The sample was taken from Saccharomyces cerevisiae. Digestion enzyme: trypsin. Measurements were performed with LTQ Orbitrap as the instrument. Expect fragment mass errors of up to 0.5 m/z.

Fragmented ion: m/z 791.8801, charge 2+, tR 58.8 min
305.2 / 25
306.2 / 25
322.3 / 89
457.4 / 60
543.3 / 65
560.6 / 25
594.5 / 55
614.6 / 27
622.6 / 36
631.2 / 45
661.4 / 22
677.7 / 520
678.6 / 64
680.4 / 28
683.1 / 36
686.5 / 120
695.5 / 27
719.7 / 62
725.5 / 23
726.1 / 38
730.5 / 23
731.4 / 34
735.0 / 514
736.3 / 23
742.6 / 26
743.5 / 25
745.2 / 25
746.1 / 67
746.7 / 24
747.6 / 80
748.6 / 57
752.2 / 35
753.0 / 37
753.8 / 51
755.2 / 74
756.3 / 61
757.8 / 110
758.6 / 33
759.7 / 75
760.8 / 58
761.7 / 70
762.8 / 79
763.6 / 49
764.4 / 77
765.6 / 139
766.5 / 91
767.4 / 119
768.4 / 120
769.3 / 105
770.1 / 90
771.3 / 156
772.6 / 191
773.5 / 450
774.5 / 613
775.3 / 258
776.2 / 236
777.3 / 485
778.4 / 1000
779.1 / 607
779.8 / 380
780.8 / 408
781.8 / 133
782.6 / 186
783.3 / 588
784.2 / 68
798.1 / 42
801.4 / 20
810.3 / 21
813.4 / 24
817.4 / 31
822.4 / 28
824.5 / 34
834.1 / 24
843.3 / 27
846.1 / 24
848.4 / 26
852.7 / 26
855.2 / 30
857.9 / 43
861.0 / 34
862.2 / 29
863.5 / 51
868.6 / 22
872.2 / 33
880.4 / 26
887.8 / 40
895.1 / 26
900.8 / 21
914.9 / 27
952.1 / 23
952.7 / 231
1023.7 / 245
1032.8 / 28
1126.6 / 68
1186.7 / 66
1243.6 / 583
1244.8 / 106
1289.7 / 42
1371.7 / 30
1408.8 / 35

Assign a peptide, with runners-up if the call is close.
NPQGYAC[Carbamidomethyl]PTHYLR[Label:13C(6)] (confidence 99%)

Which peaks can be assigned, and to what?
b3-H2O	322.3
y3	457.4
b5-NH3	543.3
y4	594.5
y11++	686.5
y5	695.5
y12++	735.0
b7-H2O	773.5
parent-H2O++	783.3
y7	952.7
y8	1023.7
b10	1126.6
y9	1186.7
y10	1243.6
y10 M+1	1244.8
b11	1289.7
y11	1371.7

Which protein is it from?
Peptide methionine sulfoxide reductase (MXR1, P40029), residues 170 to 182.

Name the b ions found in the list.
b10 and b11.

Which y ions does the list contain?
y3, y4, y5, y7, y8, y9, y10, y11 and y12.